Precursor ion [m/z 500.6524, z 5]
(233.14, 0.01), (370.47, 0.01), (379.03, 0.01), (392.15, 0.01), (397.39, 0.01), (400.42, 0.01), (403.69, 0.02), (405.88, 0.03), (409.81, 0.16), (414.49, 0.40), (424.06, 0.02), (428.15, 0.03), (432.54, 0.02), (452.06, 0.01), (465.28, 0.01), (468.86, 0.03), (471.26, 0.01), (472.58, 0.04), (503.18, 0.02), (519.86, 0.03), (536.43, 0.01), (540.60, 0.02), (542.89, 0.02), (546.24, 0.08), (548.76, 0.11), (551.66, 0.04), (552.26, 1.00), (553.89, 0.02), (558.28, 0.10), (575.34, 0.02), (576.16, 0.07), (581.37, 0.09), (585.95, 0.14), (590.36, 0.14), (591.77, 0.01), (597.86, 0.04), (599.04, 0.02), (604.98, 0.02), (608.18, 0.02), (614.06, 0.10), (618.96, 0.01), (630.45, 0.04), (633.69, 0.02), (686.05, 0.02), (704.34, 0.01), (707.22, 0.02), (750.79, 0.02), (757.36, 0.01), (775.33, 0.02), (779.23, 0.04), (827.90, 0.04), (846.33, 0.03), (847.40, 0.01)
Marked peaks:
* 614.06 = y10++
* 519.86 = y14+++
* 552.26 = y15+++
* 846.33 = b9
* 847.40 = b9 isotope
Proposed peptide: AAQSKDSSAPGSGEPRPKTEKELE
Match confidence: 90%
Modifications: none
Error: +0.3 ppm
Cleavages seen: 3 of 23
Protein: Valine--tRNA ligase (vas2, O75005)
Organism: Schizosaccharomyces pombe
Observed mass: 2498.226 Da
Order not shown by the fragments: A1-A9, G11-E14, P15-E24

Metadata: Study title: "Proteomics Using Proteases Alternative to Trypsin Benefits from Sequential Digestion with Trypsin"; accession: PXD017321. The sample was taken from Schizosaccharomyces pombe OY26. Conditions of this sample: strain: oy26; material: whole cell lysate; extract: in-gel digest with GluC. Peptides were produced with Glu-C as the protease. Run on LTQ Orbitrap Elite, fragmented with CID. Fragment masses are of low resolution, good to about 0.5 m/z.